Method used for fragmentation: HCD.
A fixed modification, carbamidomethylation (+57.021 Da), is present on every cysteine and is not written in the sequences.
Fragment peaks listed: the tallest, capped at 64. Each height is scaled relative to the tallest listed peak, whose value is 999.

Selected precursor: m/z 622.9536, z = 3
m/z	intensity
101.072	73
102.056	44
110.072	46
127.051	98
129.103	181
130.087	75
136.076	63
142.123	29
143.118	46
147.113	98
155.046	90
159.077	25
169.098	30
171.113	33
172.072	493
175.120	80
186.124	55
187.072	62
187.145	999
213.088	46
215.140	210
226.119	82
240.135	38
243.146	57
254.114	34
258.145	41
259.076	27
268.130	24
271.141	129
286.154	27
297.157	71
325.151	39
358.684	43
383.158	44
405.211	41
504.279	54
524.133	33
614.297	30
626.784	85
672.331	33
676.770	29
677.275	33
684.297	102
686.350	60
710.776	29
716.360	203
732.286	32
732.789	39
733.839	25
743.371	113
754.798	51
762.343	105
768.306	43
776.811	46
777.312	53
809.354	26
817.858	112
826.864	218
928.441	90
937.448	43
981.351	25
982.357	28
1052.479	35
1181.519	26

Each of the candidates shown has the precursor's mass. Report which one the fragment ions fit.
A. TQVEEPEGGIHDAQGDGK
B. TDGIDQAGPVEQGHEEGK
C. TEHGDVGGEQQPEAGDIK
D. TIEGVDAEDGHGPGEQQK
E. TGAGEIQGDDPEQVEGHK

TIEGVDAEDGHGPGEQQK, listed as D. Matching the b and y ions to the spectrum gives 1 for A, 1 for B, 1 for C, 12 for D and 2 for E.

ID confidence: firm
Peaks accounted for: 101.072: immonium Q, 102.056: immonium E, 110.072: immonium H, 129.103: y1-H2O, 130.087: y1-NH3, 147.113: y1, 159.077: internal-EG-CO, 187.072: internal-EG, 187.145: a2, 215.140: b2, 258.145: y2-NH3, 626.784: y12++, 684.297: y13++, 686.350: y6, 733.839: y14++, 743.371: y7, 762.343: y15++, 817.858: y16-H2O++, 826.864: y16++, 937.448: y9, 1052.479: y10, 1181.519: b12